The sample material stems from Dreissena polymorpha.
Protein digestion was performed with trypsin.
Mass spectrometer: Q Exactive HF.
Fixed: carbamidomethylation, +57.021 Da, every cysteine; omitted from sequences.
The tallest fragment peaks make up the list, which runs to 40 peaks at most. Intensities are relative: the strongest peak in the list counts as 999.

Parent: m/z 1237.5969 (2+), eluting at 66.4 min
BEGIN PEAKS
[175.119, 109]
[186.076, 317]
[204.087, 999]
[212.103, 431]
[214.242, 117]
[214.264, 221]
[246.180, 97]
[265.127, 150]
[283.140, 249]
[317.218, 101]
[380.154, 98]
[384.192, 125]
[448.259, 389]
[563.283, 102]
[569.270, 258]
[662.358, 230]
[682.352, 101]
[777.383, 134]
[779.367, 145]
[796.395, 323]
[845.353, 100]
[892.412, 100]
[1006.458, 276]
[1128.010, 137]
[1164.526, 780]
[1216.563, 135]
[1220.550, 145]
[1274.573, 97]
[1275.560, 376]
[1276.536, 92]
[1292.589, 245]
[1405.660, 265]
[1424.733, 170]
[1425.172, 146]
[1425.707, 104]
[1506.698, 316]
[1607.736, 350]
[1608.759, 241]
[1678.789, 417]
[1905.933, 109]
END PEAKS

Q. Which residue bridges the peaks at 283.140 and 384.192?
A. Gap: 101.052 | Match: threonine (T) | Residue mass: 101.048

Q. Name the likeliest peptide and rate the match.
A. NPATGQNLATTLQGTNDDVDMAVK, 99%

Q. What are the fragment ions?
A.
212.103: b2
246.180: y2
265.127: b3-H2O
283.140: b3
317.218: y3
384.192: b4
448.259: y4
563.283: y5
569.270: b6
662.358: y6
777.383: y7
779.367: b8-NH3
796.395: b8
892.412: y8
1006.458: y9
1164.526: y11
1274.573: y12-H2O
1275.560: y12-NH3
1292.589: y12
1405.660: y13
1506.698: y14
1607.736: y15
1678.789: y16
1905.933: y18

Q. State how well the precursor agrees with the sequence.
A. theoretical_mz=1237.5950; error=+1.5 ppm.

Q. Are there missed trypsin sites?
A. None were missed.

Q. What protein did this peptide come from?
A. Aldehyde dehydrogenase domain-containing protein (DPMN_053372, A0A9D4HNS4), residues 65 to 88 (other genes whose proteins hold it: 1).